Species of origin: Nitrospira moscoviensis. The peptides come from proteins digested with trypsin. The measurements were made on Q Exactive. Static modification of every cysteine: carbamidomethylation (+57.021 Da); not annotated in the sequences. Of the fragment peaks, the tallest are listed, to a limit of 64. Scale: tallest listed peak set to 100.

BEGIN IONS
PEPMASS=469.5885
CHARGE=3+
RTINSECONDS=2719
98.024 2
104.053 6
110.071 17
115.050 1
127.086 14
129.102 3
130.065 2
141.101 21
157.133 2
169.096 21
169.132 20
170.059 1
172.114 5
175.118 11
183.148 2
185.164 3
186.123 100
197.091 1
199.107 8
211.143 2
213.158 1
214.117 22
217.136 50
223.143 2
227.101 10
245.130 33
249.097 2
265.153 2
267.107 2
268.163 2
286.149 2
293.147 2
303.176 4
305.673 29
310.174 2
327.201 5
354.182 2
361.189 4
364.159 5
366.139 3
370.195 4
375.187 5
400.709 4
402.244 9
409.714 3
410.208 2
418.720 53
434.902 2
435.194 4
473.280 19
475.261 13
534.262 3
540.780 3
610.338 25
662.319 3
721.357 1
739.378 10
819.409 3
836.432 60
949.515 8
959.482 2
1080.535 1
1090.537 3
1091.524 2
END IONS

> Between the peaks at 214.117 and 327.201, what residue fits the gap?
The observed gap, 113.084, agrees with the residue mass of leucine or isoleucine (L/I), 113.084.

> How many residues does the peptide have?
Residues: 12.

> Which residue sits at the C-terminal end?
R (arginine).

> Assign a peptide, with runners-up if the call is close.
NVLMLPEHAVQR
Assignment confidence: 0.99

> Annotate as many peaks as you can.
  175.12 y(1)
  303.18 y(2)
  402.24 y(3)
  473.28 y(4)
  610.34 y(5)
  305.67 y(5)(2+)
  739.38 y(6)
  370.20 y(6)(2+)
  836.43 y(7)
  418.72 y(7)(2+)
  949.52 y(8)
  475.26 y(8)(2+)
  540.78 y(9)(2+)
  214.12 b(2)
  327.20 b(3)
  286.15 y(2)-NH3
  361.19 y(6)-H2O(2+)
  819.41 y(7)-NH3
  409.71 y(7)-H2O(2+)
  410.21 y(7)-NH3(2+)
  197.09 b(2)-NH3
  310.17 b(3)-NH3
  186.12 a(2)
  183.15 internal LP-CO
  185.16 internal VL-CO
  199.11 internal PE-CO
  211.14 internal LP
  213.16 internal VL
  217.14 internal LM-CO
  227.10 internal PE
  245.13 internal LM
  249.10 internal EH-H2O
  267.11 internal EH
  364.16 internal PEH
  435.19 internal PEHA
  534.26 internal PEHAV
  662.32 internal PEHAVQ
  104.05 imm. M
  110.07 imm. H

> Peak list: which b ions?
b2 and b3.

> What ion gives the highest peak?
The peak at m/z 186.123 comes from a(2), that is, the first 2 residues (NV), charge 1+, minus CO.

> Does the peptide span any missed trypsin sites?
No site was missed.

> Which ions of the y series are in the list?
y1, y2, y3, y4, y5, y6, y7, y8 and y9.